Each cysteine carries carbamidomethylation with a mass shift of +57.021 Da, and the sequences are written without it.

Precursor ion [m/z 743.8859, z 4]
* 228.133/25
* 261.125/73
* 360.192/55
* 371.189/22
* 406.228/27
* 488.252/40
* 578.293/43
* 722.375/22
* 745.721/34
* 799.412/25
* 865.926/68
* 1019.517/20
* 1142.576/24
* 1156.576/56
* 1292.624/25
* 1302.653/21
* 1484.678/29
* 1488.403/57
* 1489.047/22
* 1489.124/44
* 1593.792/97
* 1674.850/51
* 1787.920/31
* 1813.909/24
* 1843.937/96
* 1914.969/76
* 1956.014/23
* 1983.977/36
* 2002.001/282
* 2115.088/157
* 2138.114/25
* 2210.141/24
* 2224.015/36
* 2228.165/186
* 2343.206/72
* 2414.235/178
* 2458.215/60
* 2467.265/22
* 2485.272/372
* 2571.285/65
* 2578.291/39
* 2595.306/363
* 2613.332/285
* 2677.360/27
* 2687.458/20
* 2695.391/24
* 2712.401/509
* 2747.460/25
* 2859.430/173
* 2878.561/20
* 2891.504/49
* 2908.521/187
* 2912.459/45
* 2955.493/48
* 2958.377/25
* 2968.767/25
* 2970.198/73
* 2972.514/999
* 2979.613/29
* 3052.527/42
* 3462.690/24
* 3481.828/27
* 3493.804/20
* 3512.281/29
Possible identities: {"LM[Oxidation]VQAADLLSAIHTSLHHGIQAQN[Deamidated]GTTK": "85%"}
Mods: oxidation on M2 and deamidation on N24
Chemical formula: C127H210N38O42S
Monoisotopic mass: 2971.5186 Da
Backbone bonds with an ion: 16 of 27
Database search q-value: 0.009
Observed mass: 2971.514 Da
Peak annotations:
228.133,VQ internal
261.125,b2
360.192,b3
371.189,AADL internal
406.228,y4
488.252,b4
578.293,y11++
865.926,y16++
1292.624,y12
1593.792,y15
1843.937,y17
1914.969,y18
1983.977,y19-H2O
2002.001,y19
2115.088,y20
2210.141,y21-H2O
2228.165,y21
2343.206,y22
2414.235,y23
2467.265,y24-H2O
2485.272,y24
2595.306,y25-H2O
2613.332,y25
2695.391,y26-NH3
2712.401,y26
2859.430,y27
2972.514,precursor

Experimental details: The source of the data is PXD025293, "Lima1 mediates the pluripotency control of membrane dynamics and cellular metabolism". Sampled organism(s): Mus musculus. The sample: treatment: proximity-dependent biotinylation of Lima1 interactors; extract: anti-biotin antibody enrichment of biotinylated peptides. Digestion: trypsin. Spectrometer: timsTOF Pro. Where isotope peaks gave a fragment's charge, it was converted to its singly charged m/z.